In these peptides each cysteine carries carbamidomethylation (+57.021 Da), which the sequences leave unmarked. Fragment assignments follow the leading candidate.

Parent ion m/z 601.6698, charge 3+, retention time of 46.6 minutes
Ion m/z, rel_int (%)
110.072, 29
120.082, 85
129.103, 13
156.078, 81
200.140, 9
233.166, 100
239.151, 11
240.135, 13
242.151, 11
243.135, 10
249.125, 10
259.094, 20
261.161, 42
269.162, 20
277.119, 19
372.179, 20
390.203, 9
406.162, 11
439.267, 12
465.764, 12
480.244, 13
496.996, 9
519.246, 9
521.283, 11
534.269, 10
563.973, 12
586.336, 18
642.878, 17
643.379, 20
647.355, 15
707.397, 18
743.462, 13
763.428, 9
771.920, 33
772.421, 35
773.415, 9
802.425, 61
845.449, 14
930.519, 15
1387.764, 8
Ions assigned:
m/z 156.08: y1 +H
m/z 269.16: y2 +I
m/z 439.27: y4 +GI
m/z 802.43: y7 +PHE
m/z 930.52: y8 +K
m/z 465.76: y8²⁺
m/z 586.34: y10²⁺ +LQ
m/z 642.88: y11²⁺ +L
m/z 707.40: y12²⁺ +E
m/z 771.92: y13²⁺ +E
m/z 845.45: y14²⁺ +F
m/z 563.97: y14³⁺
m/z 261.16: b2 +LF
m/z 390.20: b3 +E
m/z 519.25: b4 +E
m/z 521.28: y9-NH3²⁺
m/z 233.17: a2
m/z 242.15: int LQ
m/z 243.14: int EL
m/z 249.13: int FE-CO
m/z 259.09: int EE
m/z 277.12: int FE
m/z 372.18: int EEL
m/z 406.16: int FEE
m/z 534.27: int PHEGI
m/z 647.36: int PHEGII
m/z 110.07: immonium H
m/z 120.08: immonium F
m/z 643.38: y11²⁺ isotope
m/z 772.42: y13²⁺ isotope
Match: LFEELLQKPHEGIIH (confident, 99%)
Mods: none | Formula: C84H131N21O23 | Calculated monoisotopic mass: 1801.9727 Da | Error: +8.3 ppm | Intensity explained: 88% | Bond coverage: 10 of 14 | Protein match: FHF complex subunit HOOK-interacting protein 2B (FHIP2B, Q86V87) | Organism: Homo sapiens | Order not fixed by the main ion series: L6-Q7, P9-E11, G12-I13

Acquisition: Taxon: Homo sapiens. The spectra were recorded with HCD fragmentation.